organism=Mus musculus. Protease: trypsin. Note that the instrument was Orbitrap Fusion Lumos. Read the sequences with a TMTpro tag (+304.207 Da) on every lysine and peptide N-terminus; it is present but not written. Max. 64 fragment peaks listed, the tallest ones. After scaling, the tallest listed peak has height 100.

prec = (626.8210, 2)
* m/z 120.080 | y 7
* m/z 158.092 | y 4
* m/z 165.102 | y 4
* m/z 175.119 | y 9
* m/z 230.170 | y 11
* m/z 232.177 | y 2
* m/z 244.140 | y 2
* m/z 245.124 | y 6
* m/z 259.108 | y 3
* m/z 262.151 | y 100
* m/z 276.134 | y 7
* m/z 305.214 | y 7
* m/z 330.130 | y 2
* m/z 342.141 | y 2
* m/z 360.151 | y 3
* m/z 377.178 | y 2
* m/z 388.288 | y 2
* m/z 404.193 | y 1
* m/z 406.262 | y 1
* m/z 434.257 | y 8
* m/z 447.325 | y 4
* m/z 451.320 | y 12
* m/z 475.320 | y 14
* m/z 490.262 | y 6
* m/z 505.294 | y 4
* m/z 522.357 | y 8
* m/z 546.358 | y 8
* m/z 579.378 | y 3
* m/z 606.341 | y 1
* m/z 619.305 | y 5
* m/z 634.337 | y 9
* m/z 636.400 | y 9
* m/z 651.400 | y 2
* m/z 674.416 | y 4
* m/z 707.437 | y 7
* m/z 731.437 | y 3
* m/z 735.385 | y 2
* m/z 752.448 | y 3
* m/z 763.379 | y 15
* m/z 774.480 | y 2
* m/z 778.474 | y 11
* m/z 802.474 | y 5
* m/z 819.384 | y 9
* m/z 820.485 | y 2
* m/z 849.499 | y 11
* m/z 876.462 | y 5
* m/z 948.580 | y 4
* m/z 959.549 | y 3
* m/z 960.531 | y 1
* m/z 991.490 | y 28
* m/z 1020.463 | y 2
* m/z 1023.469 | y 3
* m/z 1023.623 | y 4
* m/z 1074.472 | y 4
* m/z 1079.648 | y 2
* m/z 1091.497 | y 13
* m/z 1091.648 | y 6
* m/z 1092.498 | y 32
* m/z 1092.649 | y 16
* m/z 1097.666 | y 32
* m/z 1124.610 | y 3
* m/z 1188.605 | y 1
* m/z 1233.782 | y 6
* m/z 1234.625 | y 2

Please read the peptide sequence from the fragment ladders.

For the precursor at m/z 626.8210 in charge state 2+, the neutral mass is 1251.627 Da.

y ions, from the C-terminus, starting at water plus a proton (19.018):
y1 175.119: +156.101 = R
y2 262.151: +87.032 = S
y3 377.178: +115.027 = tentatively D
y4 490.262: +113.084 = L/I
y5 619.305: +129.043 = E
y7 819.384: +200.079 = tentatively A + E, or C + P, order unknown
From: last y ion; to: whole peptide (MH+); difference: 433.25 = E with the terminal +304.21

b ladder from the N-terminus, baseline proton = 1.007:
b1 434.257: +433.250 = E with the terminal +304.21
b2 505.294: +71.037 = A
b3 634.337: +129.043 = E
b4 763.379: +129.042 = E
b5 876.462: +113.083 = L/I
b6 991.490: +115.028 = tentatively D
MH+ minus water minus the last b ion: 243.13 = tentatively R + S, order unknown

That gives EAEEL[gap 115.028]SR; these steps do not settle the rest. L is written for L/I.

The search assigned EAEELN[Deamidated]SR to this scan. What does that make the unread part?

The gap of 115.028 is N[Deamidated], calculated 115.027.
Calculated mass 1251.627 Da; observed 1251.627 Da.

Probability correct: 99%
Peak labels: {"175.12": "y(1)+", "262.15": "y(2)+", "377.18": "y(3)+", "490.26": "y(4)+", "619.31": "y(5)+", "819.38": "y(7)+", "434.26": "b(1)+", "505.29": "b(2)+", "634.34": "b(3)+", "763.38": "b(4)+", "876.46": "b(5)+", "991.49": "b(6)+", "158.09": "y(1)-NH3+", "244.14": "y(2)-H2O+", "245.12": "y(2)-NH3+", "360.15": "y(3)-NH3+", "406.26": "a(1)+", "606.34": "a(3)+", "735.39": "a(4)+", "330.13": "int(AEE)", "305.21": "tag ion"}